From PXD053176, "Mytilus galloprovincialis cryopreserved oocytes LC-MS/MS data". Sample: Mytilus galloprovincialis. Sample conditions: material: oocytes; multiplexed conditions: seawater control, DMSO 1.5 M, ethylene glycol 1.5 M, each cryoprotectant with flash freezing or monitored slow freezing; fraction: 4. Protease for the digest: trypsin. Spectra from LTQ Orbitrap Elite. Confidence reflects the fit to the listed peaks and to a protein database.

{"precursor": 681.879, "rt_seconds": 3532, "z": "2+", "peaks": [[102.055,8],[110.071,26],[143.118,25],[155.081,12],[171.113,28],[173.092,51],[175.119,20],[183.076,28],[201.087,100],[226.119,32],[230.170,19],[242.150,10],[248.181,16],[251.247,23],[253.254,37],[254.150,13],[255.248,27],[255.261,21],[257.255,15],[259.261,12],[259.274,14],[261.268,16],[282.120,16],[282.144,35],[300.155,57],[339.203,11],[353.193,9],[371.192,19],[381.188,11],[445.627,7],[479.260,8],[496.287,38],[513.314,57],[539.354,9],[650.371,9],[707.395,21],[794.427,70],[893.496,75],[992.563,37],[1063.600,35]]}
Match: EAVAVVSGHPQIR
Assignment confidence: 0.99
Competing matches: none found
PTMs: none | Theoretical neutral mass: 1361.7415 Da | Intensity explained: 76% | Protein's organism: Mytilus galloprovincialis | Neutral mass: 1361.743 Da | Residues whose order the peaks leave open: E1-A2, P10-I12
Assigned peaks: 175.119 -> y1 | 513.314 -> y4 | 650.371 -> y5 | 707.395 -> y6 | 794.427 -> y7 | 893.496 -> y8 | 992.563 -> y9 | 1063.600 -> y10 | 201.087 -> b2 | 300.155 -> b3 | 371.192 -> b4 | 496.287 -> y4-NH3 | 183.076 -> b2-H2O | 282.144 -> b3-H2O | 102.055 -> a1 | 173.092 -> a2 | 143.118 -> internal AV-CO | 171.113 -> internal AV | 226.119 -> internal PQ | 242.150 -> internal QI | 282.120 -> internal SGH | 339.203 -> internal PQI | 381.188 -> internal VSGH | 110.071 -> immonium H